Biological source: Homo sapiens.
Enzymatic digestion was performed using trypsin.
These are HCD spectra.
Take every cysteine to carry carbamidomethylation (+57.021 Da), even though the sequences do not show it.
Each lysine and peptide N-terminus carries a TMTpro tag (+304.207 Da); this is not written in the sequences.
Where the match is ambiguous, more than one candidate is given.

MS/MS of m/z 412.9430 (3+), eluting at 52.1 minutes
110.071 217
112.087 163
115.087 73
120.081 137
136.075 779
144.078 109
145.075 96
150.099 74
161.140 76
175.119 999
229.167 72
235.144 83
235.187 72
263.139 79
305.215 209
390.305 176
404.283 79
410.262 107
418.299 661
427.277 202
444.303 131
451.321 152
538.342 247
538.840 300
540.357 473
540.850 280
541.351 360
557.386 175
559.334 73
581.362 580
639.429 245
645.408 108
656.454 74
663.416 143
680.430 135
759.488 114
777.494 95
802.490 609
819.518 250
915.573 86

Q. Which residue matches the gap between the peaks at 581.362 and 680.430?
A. Gap 99.068: valine (V), residue mass 99.068.

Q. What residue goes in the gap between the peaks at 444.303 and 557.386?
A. With a residue mass of 113.084, leucine or isoleucine (L/I) matches the gap of 113.083.

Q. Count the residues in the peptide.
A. Its length is 7 residues.

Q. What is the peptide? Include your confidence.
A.
- IYVLLRR, 99%

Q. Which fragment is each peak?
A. 175.119 [y1] | 136.075 [Imm-Y] | 418.299 [b1] | 802.490 [y6-17] | 581.362 [b2] | 540.357 [y4-17] | 819.518 [y6] | 639.429 [y5-17] | 305.215 [cleaved tag] | 427.277 [y3-17] | 390.305 [a1] | 557.386 [y4] | 112.087 [Imm-R-17] | 680.430 [b3] | 444.303 [y3] | 410.262 [y6^2] | 235.144 [internal YV-28] | 263.139 [internal YV] | 656.454 [y5]

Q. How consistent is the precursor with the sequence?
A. That is an error of +2.7 ppm, since the calculated m/z is 412.9419.